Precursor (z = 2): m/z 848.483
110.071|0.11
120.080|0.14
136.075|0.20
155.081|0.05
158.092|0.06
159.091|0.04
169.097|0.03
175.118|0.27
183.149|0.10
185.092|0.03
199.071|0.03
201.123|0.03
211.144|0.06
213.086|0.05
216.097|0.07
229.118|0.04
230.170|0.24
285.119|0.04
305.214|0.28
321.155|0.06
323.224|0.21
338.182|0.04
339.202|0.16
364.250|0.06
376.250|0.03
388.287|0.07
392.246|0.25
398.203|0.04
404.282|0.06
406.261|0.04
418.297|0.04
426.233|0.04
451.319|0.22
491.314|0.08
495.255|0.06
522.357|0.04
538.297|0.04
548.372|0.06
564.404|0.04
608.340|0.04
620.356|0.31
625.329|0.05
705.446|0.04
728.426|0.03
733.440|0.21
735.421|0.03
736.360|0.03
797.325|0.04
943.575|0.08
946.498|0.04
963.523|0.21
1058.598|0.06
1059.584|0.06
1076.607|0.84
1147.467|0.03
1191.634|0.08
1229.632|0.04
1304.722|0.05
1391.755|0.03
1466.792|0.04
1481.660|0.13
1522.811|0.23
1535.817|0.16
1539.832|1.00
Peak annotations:
175.12	y(1)
338.18	y(2)
538.30	y(4)
625.33	y(5)
963.52	y(8)
1076.61	y(9)
1191.63	y(10)
1304.72	y(11)
392.25	b(1)
620.36	b(3)
733.44	b(4)
943.58	b(6)
158.09	y(1)-17
321.16	y(2)-17
736.36	y(6)-17
946.50	y(8)-17
1058.60	y(9)-18
1059.58	y(9)-17
364.25	a(1)
705.45	a(4)
183.15	int LP-28
201.12	int SL
211.14	int LP
216.10	int QS
229.12	int ID
339.20	int PIQ
426.23	int PIQS
136.08	immonium Y
305.21	intact tag
Best candidate: (+304.21)-SIDLPIQSSLYR (prob. 99%)
Mods: a TMTpro tag on the N-terminus
Formula: C70[13C]7H127N17[15N]2O23
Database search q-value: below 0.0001
Stretches of unproven order: P5-I6, S9-L10

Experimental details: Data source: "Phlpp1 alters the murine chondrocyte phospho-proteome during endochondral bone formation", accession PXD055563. This sample is of Mus musculus origin. The sample: material: chondrocytes; extract: total protein (unenriched); fraction: 09. Enzyme used for proteolysis: trypsin. Acquired on Orbitrap Fusion Lumos.